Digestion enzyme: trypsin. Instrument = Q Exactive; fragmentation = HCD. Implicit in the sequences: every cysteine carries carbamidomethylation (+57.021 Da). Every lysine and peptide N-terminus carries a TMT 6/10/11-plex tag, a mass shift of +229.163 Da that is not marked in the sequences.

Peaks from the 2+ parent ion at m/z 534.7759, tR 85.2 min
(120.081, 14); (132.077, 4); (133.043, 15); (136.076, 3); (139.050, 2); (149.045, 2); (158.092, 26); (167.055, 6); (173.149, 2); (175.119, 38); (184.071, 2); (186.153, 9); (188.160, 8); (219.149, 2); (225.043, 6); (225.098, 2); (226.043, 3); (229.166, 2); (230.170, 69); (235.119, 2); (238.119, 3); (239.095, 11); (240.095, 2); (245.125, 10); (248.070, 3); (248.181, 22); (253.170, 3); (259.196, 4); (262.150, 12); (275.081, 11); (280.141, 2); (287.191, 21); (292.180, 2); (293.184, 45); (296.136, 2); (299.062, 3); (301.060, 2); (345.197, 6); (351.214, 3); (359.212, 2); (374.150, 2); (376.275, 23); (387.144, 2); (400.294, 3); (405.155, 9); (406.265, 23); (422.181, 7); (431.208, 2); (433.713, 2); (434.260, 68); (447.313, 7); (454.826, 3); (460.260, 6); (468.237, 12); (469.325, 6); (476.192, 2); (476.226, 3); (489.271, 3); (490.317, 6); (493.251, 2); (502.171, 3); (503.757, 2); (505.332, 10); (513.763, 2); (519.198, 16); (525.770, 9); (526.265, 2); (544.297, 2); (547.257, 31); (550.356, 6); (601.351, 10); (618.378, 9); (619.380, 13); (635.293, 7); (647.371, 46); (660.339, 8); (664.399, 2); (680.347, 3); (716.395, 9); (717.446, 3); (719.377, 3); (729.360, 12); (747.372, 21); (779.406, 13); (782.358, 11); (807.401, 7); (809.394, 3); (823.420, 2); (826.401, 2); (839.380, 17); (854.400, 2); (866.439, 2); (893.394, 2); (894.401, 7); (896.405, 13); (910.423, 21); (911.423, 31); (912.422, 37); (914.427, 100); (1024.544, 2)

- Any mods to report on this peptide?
  Nope.

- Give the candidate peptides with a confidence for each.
  GFVNCSR
How sure: fairly high

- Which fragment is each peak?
  * 230.170 = intact tag
* 434.260 = b2
* 647.371 = b4
* 175.119 = y1
* 158.092 = y1-NH3
* 406.265 = a2
* 287.191 = b1
* 519.198 = y4-NH3
* 133.043 = imm. C(cam)
* 120.081 = imm. F
* 779.406 = a5
* 619.380 = a4
* 262.150 = y2
* 782.358 = y6
* 245.125 = y2-NH3
* 505.332 = a3
* 525.770 = precursor-H2O++
* 405.155 = y3-NH3
* 807.401 = b5
* 635.293 = y5
* 422.181 = y3
* 259.196 = a1
* 526.265 = precursor-NH3++
* 374.150 = internal-VNC

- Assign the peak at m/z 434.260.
  m/z: 434.260 | Ion: b2 | Description: the first 2 residues (GF), charge 1+